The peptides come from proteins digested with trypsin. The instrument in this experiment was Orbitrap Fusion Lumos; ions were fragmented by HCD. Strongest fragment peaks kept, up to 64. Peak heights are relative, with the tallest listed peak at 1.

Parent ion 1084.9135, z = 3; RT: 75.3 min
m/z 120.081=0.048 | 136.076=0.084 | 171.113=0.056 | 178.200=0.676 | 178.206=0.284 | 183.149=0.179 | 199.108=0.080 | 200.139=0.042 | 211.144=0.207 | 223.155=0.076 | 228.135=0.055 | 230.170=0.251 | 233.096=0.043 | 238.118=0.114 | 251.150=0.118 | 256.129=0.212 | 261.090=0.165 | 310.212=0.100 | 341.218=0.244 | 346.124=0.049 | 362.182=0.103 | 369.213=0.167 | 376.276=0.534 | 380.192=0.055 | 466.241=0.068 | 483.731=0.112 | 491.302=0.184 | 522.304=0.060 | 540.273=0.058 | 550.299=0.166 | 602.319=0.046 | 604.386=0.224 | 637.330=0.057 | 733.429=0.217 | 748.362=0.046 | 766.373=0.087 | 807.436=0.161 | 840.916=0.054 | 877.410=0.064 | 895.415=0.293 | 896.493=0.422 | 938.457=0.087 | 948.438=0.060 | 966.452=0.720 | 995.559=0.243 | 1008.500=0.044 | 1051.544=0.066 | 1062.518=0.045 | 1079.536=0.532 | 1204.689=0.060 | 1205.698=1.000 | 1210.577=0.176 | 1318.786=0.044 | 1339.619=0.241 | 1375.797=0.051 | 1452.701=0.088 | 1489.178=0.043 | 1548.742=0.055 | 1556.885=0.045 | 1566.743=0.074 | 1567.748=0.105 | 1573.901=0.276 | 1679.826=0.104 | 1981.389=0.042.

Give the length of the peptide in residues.
Number of residues: 27.

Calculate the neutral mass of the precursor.
The neutral mass is 3251.719 Da, from (m/z − 1.00728) × 3.

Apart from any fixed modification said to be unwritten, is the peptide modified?
Yes, list a TMT 6/10/11-plex tag on K27.

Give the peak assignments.
y1 (376.276); y2 (491.302); y3 (604.386); y4 (733.429); y5 (896.493); y6 (995.559); y8 (1205.698); y9 (1318.786); y10 (1375.797); y12 (1573.901); b2 (251.150); b3 (380.192); b5 (550.299); b6 (637.330); b7 (766.373); b8 (895.415); b9 (966.452); b9++ (483.731); b10 (1079.536); b10++ (540.273); b11 (1210.577); b12 (1339.619); b13 (1452.701); b14 (1566.743); b15 (1679.826); y12-NH3 (1556.885); b3-H2O (362.182); b7-H2O (748.362); b8-H2O (877.410); b9-H2O (948.438); b14-H2O (1548.742); a2 (223.155); a5 (522.304); a9 (938.457); a10 (1051.544); int GL (171.113); int LP-CO (183.149); int PT (199.108); int LN-CO (200.139); int LP (211.144); int LN (228.135); int ME-CO (233.096); int PTG-H2O (238.118); int PTG (256.129); int ME (261.090); int PIV (310.212); int LNL (341.218); int SEE (346.124); int LPTG (369.213); int PIVYE (602.319); immonium Y (136.076); whole tag (230.170); b14 13C (1567.748)

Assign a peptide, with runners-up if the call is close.
#1 HLEGLSEEAIMELNLPTGIPIVYELDK[TMT6plex] (secure, 99%)

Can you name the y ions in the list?
y1, y2, y3, y4, y5, y6, y8, y9, y10 and y12.

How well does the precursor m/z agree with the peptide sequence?
The expected m/z is 1084.9140, making the error -0.5 ppm.